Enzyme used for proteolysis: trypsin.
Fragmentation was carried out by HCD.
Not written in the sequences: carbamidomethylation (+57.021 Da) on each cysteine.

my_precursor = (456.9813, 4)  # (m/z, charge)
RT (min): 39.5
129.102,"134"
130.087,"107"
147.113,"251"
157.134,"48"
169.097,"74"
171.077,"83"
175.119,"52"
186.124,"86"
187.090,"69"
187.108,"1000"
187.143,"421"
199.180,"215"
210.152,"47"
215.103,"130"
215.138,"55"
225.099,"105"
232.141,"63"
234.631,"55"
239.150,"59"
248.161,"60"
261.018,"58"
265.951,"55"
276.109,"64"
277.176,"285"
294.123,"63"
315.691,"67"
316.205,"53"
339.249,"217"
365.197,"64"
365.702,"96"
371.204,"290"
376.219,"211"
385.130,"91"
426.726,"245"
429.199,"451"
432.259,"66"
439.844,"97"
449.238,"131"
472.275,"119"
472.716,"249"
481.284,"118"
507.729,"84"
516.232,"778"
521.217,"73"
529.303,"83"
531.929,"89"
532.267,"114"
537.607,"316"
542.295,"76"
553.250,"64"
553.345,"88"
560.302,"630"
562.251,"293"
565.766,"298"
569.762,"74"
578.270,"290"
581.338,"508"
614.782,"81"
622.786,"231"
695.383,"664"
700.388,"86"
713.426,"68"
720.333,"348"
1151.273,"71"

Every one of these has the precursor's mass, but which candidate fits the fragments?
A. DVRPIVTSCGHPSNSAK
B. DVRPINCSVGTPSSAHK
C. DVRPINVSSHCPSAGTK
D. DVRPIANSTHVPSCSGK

C, DVRPINVSSHCPSAGTK. The counts of b and y ions that match are 7 for A, 9 for B, 16 for C and 7 for D.

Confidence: 99%
Peak annotations:
y1 +K 147.113
y2 +T 248.161
y4 +AG 376.219
y6 +PS 560.302
y7 +C 720.333
y8^2 +H 429.199
y9^2 +S 472.716
y10^2 +S 516.232
y11^2 +V 565.766
y12^2 +N 622.786
y15^3 +RPI 537.607
b2 +DV 215.103
b3 +R 371.204
b4^2 +P 234.631
b5 +I 581.338
b6 +N 695.383
y1-18 129.102
y1-17 130.087
y6-18 542.295
a2 187.108
a5 553.345
int SH 225.099
int SHC 385.130
int RPIN 481.284